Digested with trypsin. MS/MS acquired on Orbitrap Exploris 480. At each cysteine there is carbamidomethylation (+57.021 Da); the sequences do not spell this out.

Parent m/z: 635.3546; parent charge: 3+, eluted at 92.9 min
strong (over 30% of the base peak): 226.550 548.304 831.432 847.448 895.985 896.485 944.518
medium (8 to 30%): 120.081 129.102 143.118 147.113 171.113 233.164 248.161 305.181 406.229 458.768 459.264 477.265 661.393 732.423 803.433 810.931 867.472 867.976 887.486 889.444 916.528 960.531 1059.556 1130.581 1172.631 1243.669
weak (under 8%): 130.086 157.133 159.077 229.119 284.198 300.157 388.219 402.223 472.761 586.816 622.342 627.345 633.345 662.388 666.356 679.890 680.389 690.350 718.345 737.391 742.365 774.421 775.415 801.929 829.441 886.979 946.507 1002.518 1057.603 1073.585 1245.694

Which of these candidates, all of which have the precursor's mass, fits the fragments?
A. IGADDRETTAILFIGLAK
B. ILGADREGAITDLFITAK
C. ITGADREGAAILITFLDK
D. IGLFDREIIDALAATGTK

Answer D: IGLFDREIIDALAATGTK. Matched b and y ions per candidate: 4 for A, 5 for B, 2 for C and 25 for D.

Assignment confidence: confident, 99%
Fragment assignments: 120.081 immonium F; 129.102 y1-18; 130.086 y1-17; 143.118 a2; 147.113 y1; 159.077 int(TG); 171.113 b2; 229.119 int(ID); 248.161 y2; 284.198 b3; 300.157 int(IDA); 305.181 y3; 388.219 y4-18; 406.229 y4; 472.761 b8(2+); 477.265 y5; 548.304 y6; 586.816 b10(2+); 622.342 b11(2+); 661.393 y7; 679.890 y13(2+); 680.389 y13(2+) isotope; 732.423 y8; 737.391 y14(2+); 801.929 y15-18(2+); 810.931 y15(2+); 829.441 y9-18; 831.432 b7; 847.448 y9; 867.472 y16(2+); 867.976 y16(2+) isotope; 886.979 y17-18(2+); 887.486 y17-18(2+) isotope; 895.985 y17(2+); 896.485 y17(2+) isotope; 916.528 a8; 944.518 b8; 960.531 y10; 1057.603 b9; 1172.631 b10; 1243.669 b11